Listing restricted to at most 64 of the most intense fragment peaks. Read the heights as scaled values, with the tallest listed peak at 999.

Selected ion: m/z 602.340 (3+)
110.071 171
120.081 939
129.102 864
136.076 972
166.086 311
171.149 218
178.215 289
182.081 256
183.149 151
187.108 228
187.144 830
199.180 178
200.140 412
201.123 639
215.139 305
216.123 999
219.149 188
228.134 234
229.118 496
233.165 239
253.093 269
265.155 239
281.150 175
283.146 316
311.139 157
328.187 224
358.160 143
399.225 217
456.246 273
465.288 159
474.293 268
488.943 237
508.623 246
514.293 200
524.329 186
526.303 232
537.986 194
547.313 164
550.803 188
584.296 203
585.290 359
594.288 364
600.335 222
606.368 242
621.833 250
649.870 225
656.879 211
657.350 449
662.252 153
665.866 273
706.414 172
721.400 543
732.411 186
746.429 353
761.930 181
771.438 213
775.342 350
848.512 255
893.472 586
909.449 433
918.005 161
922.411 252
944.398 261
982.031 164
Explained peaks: y1 +F at 166.086 | y2 +V at 265.155 | y12^2 at 606.368 | y14^2 +HD at 732.411 | y15^3 +I at 526.303 | b2 +DI at 229.118 | b5 +IHD at 594.288 | b12^2 at 621.833 | b13^2 +A at 657.350 | b14^2 +K at 721.400 | b15-H2O^2 at 761.930 | a2 at 201.123 | imm H at 110.071 | imm F at 120.081
Proposed sequence: DIIHDPGRGAPLAKVVF
Confidence: 99%
Modifications: none
Share of listed intensity explained: 26%
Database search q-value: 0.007
Source protein: Large ribosomal subunit protein uL2 (RPL8, P62917)
Position in protein: 47-63
Organism: Homo sapiens
Measured neutral mass: 1803.998 Da

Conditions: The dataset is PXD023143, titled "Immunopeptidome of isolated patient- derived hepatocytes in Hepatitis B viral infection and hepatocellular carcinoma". Sample: Homo sapiens. Sample conditions: extract: HLA-I bound peptides (immunoprecipitation). No protease was added before measurement. Instrument: Orbitrap Fusion Lumos; fragmentation: HCD.